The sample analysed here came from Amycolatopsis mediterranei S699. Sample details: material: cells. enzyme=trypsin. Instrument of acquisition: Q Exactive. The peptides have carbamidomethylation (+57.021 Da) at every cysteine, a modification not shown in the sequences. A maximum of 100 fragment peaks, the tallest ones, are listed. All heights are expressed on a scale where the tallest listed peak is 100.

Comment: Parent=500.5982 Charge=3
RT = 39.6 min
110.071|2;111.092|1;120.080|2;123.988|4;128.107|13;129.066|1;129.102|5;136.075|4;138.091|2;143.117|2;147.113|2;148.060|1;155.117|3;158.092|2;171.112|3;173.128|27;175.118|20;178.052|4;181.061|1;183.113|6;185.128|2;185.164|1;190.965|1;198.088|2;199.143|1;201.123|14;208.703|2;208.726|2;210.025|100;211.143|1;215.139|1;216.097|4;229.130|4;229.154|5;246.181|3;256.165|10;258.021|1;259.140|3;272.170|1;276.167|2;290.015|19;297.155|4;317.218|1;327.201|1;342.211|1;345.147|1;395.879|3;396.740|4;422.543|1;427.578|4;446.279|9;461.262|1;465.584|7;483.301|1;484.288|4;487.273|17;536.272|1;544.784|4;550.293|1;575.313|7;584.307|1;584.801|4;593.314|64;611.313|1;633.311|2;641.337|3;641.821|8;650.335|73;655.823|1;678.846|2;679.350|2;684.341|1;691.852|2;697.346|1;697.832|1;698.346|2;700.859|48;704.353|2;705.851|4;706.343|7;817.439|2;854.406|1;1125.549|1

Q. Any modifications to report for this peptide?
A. The answer is no.

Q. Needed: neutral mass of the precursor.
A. Taking the proton mass 1.00728 off the m/z and then multiplying by 3 gives 1498.773 Da.

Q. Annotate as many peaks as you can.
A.
* 175.118 = y1
* 276.167 = y2
* 575.313 = y5
* 704.353 = y6
* 817.439 = y7
* 487.273 = y8++
* 544.784 = y9++
* 593.314 = y10++
* 395.879 = y10+++
* 650.335 = y11++
* 700.859 = y12++
* 201.123 = b2
* 158.092 = y1-NH3
* 259.140 = y2-NH3
* 536.272 = y9-NH3++
* 584.307 = y10-H2O++
* 584.801 = y10-NH3++
* 641.821 = y11-NH3++
* 691.852 = y12-H2O++
* 183.113 = b2-H2O
* 297.155 = b3-H2O
* 173.128 = a2
* 143.117 = GI-CO internal
* 171.112 = GI internal
* 198.088 = TN-H2O internal
* 215.139 = IT internal
* 216.097 = TN internal
* 611.313 = PDRLE internal

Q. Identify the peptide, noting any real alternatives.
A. VTNPDRLEEGITR
Estimated confidence: near certain